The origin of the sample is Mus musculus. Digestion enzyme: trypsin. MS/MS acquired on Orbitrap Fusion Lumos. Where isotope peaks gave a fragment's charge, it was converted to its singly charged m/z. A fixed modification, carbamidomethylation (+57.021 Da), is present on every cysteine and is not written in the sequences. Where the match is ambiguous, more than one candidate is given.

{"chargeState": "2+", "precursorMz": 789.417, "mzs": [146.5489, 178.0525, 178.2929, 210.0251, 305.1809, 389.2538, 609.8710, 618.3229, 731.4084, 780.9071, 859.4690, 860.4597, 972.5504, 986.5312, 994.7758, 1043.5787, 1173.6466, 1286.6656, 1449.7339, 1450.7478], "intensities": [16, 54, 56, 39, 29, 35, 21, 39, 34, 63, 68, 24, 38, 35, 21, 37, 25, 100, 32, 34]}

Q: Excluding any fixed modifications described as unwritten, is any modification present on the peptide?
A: Negative.

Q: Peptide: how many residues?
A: Residue count: 13.

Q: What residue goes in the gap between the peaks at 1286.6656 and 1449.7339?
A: The step is 163.0683; tyrosine (Y) has residue mass 163.0633 and matches it.

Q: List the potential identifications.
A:
  KYNEALQINDTIR - 99%

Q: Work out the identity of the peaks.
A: 389.2538 (y(3)+), 618.3229 (y(5)+), 731.4084 (y(6)+), 780.9071 (precursor-NH3++), 859.4690 (y(7)+), 972.5504 (y(8)+), 1043.5787 (y(9)+), 1286.6656 (y(11)+), 1449.7339 (y(12)+), 1450.7478 (y(12)+ iso1)

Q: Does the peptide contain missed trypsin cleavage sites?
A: 1, located after K1.

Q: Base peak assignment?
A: The ion observed at m/z 1286.6656 is y(11)+. It represents the last 11 residues (NEALQINDTIR), charge 1+.

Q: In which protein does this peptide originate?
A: Interferon-induced helicase C domain-containing protein 1 (Ifih1, Q8R5F7), residues 607 to 619.

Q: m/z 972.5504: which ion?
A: m/z 972.5504 is assigned as y(8)+, that is, the last 8 residues (LQINDTIR), charge 1+.